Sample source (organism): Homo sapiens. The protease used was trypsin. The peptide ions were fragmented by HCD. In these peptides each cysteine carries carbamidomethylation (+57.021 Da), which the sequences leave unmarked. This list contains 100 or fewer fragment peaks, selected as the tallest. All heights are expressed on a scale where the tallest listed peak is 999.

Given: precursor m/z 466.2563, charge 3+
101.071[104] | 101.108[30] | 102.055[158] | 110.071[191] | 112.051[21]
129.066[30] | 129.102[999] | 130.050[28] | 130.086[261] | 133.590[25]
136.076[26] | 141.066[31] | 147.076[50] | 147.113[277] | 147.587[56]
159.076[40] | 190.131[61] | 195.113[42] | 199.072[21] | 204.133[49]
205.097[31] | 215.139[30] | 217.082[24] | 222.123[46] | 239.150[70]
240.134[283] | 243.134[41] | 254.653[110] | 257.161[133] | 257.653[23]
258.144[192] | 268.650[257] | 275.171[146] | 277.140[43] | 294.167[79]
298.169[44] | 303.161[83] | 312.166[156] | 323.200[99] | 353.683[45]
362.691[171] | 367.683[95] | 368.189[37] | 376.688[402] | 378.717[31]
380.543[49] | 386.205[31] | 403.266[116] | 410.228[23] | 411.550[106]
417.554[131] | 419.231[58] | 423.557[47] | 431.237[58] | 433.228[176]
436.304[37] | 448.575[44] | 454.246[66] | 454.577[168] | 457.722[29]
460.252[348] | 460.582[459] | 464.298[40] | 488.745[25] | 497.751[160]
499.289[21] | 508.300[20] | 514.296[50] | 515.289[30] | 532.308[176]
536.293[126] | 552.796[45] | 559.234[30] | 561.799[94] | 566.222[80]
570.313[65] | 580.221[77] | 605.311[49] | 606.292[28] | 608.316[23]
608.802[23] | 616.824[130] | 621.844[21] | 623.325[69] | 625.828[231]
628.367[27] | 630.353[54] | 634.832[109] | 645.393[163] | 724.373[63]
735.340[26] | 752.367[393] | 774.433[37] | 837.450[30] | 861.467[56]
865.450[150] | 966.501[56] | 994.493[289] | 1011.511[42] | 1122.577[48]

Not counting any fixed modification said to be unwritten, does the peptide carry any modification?
Modifications to report: none.

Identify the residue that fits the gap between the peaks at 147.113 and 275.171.
The spacing comes out at 128.058. That corresponds to glutamine (Q), residue mass 128.059.

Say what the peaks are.
- y1, 147.113
- y2, 275.171
- y3, 403.266
- y4, 532.308
- y5, 645.393
- y5++, 323.200
- y6, 774.433
- y7, 861.467
- y7++, 431.237
- y10++, 630.353
- b2, 294.167
- b2++, 147.587
- b4, 536.293
- b4++, 268.650
- b5, 623.325
- b5++, 312.166
- b6, 752.367
- b6++, 376.688
- b7, 865.450
- b7++, 433.228
- b8, 994.493
- b8++, 497.751
- b9++, 561.799
- b10++, 625.828
- y1-H2O, 129.102
- y1-NH3, 130.086
- y2-H2O, 257.161
- y2-NH3, 258.144
- y4-H2O, 514.296
- y4-H2O++, 257.653
- y5-NH3, 628.367
- y6-H2O++, 378.717
- b2-NH3, 277.140
- b5-H2O, 605.311
- b5-NH3, 606.292
- b5-H2O++, 303.161
- b6-NH3, 735.340
- b6-H2O++, 367.683
- b8-H2O++, 488.745
- b9-H2O++, 552.796
- b10-H2O++, 616.824
- a4, 508.300
- a6, 724.373
- a7, 837.450
- a8, 966.501
- p-H2O+++, 460.252
- p-NH3+++, 460.582
- internal-ES-H2O, 199.072
- internal-IE-CO, 215.139
- internal-ES, 217.082
- internal-IE, 243.134
- internal-EKQ-H2O, 368.189
- internal-EKQ, 386.205
- internal-LEKQ, 499.289
- imm Q, 101.071
- imm K, 101.108
- imm E, 102.055
- imm H, 110.071

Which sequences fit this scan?
HRIESELEKQK
Certainty: 99%

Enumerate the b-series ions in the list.
b2, b4, b5, b6, b7, b8, b9 and b10.

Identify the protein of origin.
IQ motif and SEC7 domain-containing protein 1 (IQSEC1, Q6DN90), residues 870 to 880.

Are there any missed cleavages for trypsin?
Yes: after R2 and K9 (2 in all).